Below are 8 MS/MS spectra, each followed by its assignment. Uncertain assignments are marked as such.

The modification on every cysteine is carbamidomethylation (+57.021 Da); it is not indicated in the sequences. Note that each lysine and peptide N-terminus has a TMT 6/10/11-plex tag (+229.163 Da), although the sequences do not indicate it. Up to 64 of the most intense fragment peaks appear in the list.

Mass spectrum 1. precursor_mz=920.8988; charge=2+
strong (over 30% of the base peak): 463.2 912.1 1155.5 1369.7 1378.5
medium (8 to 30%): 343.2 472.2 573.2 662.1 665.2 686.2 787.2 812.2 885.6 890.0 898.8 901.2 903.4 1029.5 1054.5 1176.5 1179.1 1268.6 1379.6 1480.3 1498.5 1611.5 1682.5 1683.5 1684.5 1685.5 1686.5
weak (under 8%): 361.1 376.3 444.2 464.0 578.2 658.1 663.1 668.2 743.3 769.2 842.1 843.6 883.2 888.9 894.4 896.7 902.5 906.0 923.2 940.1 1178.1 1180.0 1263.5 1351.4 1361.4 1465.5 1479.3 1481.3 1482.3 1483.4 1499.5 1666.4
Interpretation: unassigned

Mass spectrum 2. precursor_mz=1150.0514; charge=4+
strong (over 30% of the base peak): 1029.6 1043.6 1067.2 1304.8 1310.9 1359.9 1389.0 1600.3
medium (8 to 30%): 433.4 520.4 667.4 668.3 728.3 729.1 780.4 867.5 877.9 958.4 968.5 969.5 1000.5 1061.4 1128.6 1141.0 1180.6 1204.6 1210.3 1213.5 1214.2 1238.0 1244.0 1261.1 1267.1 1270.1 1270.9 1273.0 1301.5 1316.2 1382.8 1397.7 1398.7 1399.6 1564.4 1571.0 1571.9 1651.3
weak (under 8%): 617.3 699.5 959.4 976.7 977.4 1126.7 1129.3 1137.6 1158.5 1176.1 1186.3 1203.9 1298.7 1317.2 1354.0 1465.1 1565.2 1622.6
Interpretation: DSGQPEDLSHCPMEEDSEKPAEAQAPSSSATSLFSGK isolated at M+3 (highly likely); else DSGQPEDLSHCPMEEDSEKPAEAQ[+0.9840]APSSSATSLFSGK isolated at M+2 (less likely)
Deamidation and a 13C precursor both add about 1 Da.
Theoretical neutral mass: 4593.1732 Da; Stretches of unproven order: D1-Q4, P5-D7, L8-S9, H10-C11, P12-D16, S17-E22, Q24-A25, P26-S27, S29-A30, G36-K37
Ion assignments, assuming the first: y2 433.4, y3 520.4, b4 617.3, y4 667.4, y4 isotope 668.3, y12++ 699.5, b11++ 728.3, y5 780.4, y6 867.5, b7 958.4, b7 isotope 959.4, y7 968.5, y7 isotope 969.5, b22+++ 976.7, b23+++ 1000.5, y9 1126.7, b9 1158.5, y10 1213.5, y21++ 1270.1, y12 1397.7

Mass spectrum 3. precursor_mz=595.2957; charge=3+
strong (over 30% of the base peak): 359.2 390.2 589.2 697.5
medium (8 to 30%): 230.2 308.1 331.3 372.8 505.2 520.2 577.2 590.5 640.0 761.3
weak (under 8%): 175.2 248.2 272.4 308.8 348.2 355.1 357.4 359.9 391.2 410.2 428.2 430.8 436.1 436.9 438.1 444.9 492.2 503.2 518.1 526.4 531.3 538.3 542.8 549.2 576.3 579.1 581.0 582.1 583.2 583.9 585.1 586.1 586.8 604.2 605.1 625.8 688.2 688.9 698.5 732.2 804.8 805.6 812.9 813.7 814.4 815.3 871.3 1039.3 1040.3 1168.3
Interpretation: NRDEGSYQVDQSR isolated at M+1 (highly likely)
Theoretical neutral mass: 1781.8495 Da; Stretches of unproven order: N1-D3, G5-Y7
Ion assignments: b3++ 308.1, b4++ 372.8, y3 390.2, y3 isotope 391.2, y4 505.2, y9++ 520.2, b7++ 526.4, prec-H2O+++ 589.2, y5 604.2, y5 isotope 605.1, b9++ 640.0, b10-H2O++ 688.2, b10++ 697.5, y6 732.2, b11++ 761.3, b12++ 804.8, y9 1039.3, y9 isotope 1040.3, y10 1168.3

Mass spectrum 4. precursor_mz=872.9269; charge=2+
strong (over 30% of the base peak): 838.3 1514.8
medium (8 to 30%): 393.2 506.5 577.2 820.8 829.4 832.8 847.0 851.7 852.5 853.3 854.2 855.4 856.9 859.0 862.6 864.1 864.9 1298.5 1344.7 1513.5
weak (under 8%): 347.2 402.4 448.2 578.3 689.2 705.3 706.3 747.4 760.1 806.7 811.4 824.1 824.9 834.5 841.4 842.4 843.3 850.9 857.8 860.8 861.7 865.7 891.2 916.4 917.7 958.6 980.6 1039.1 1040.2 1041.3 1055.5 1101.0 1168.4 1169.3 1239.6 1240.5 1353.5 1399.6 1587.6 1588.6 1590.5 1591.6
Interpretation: YLAQWYN[+0.9840]ETNGR (less likely); else YLAQWYNETN[+0.9840]GR (less likely); else YLAQ[+0.9840]WYNETNGR (less likely)
Localization is not certain.
Ion assignments, assuming the first: b1 393.2, b3 577.2, b4 705.3, y7 854.2, prec-H2O++ 864.1, b5 891.2, y8 1040.2, y9 1168.4, b7 1169.3, b8 1298.5, b9 1399.6, b10 1513.5

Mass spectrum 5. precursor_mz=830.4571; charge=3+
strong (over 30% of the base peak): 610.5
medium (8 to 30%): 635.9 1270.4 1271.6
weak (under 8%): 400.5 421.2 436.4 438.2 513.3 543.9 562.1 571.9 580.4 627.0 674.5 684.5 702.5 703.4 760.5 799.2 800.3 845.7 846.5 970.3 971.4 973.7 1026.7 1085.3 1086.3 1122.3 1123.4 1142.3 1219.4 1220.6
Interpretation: HAPPPAAVN[+0.9840]GQPPPEPSAPAK (highly likely)
Theoretical neutral mass: 2488.3480 Da; Stretches of unproven order: H1-A2, P3-V8, N9-Q11, P12-E15, P16-A18, P19-K21
Ion assignments: y3 543.9, y10++ 610.5, b11++ 635.9, y13++ 760.5, y6 799.2, b8 970.3, b18++ 973.7, y19++ 1026.7, y10 1219.4, b11 1270.4

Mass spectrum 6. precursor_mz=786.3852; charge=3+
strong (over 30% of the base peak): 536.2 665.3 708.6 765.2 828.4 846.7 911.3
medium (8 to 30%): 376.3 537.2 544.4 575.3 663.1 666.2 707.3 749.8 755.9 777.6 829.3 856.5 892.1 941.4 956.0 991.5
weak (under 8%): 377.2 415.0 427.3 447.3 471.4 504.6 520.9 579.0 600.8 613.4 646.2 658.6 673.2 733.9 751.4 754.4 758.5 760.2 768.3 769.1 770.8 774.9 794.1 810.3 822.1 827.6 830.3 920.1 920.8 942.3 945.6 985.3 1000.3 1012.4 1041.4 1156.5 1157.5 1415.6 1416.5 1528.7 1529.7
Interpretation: NTVYSSSGMCVLYECK isolated at M+1 (almost certain)
Theoretical neutral mass: 2355.1315 Da; Stretches of unproven order: N1-V3, S5-M9
Ion assignments: y1 376.3, y1 isotope 377.2, y5++ 471.4, y6++ 520.9, y2 536.2, y2 isotope 537.2, b3 544.4, y7++ 600.8, y3 665.3, b4 707.3, b11++ 708.6, b12-H2O++ 755.9, b12++ 765.2, y4-H2O 810.3, y4 828.4, y4 isotope 829.3, b13++ 846.7, b14++ 911.3, y5 941.4, y5 isotope 942.3, b9 1156.5, b9 isotope 1157.5, b11 1415.6, b11 isotope 1416.5, b12 1528.7, b12 isotope 1529.7

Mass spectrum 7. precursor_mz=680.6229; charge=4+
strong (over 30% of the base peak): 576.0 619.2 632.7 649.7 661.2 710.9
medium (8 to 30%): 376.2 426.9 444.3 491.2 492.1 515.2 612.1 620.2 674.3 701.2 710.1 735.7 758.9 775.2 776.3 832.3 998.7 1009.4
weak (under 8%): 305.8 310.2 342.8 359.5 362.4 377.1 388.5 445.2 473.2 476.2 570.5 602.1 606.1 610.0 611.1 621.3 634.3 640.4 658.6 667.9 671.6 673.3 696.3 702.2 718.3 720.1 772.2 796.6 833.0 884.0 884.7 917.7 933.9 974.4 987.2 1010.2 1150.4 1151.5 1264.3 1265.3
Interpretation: ENHIEVWERPLSNLAWAVAVR isolated at M+1 (almost certain)
Theoretical neutral mass: 2717.4605 Da; Stretches of unproven order: E1-N2, W7-N13, V18-R21
Ion assignments: b5++ 426.9, y4 444.3, b2 473.2, b6++ 476.2, y5 515.2, b3 610.0, b13+++ 612.1, b14+++ 649.7, y6 701.2, y6 isotope 702.2, b16+++ 735.7, y7 772.2, y16++ 933.9, y17++ 998.7, b15++ 1009.4

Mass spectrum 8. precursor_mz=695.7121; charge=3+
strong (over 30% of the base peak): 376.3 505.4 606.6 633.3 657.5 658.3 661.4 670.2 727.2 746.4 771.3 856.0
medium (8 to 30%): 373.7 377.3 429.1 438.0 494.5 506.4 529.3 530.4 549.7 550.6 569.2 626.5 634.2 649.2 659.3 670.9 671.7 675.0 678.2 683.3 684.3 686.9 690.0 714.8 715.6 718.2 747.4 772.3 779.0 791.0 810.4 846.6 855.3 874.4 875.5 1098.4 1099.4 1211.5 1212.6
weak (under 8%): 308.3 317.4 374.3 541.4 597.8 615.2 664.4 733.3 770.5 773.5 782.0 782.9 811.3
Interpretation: DAIQNPN[+0.9840]DIQLQEK (about even); else DAIQN[+0.9840]PNDIQLQEK (less likely); else DAIQ[+0.9840]NPNDIQLQEK (less likely)
Localization is not certain.
Ion assignments, assuming the first: y3++ 317.4, y4++ 373.7, y1 376.3, y1 isotope 377.3, y5++ 438.0, y6++ 494.5, y2 505.4, y2 isotope 506.4, b3 529.3, b8++ 549.7, b9++ 606.6, y3-H2O 615.2, y3 633.3, y3 isotope 634.2, b4 or y9++ 657.5, b10-H2O++ 661.4, b10++ 670.2, prec-H2O+++ 690.0, y10++ 714.8, b11++ 727.2, y4 746.4, y4 isotope 747.4, b5 771.3, b5 isotope 772.3, y11++ 779.0, b12-H2O++ 782.0, b12++ 791.0, b13-H2O++ 846.6, b13++ 855.3, y5 874.4, y5 isotope 875.5, b8 1098.4, b8 isotope 1099.4, b9 1211.5

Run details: Sample species: Mus musculus. Lysates acetone precipitated, reduced, alkylated, trypsin digested, TMT labelled and mixed, high pH reversed-phase fractionated into 24 concatenated fractions; nanoLC C18 on Orbitrap Fusion Lumos in SPS-MS3 mode. For digestion, trypsin was used. Ion dissociation was performed by CID. Expect fragment mass errors of up to 0.5 m/z.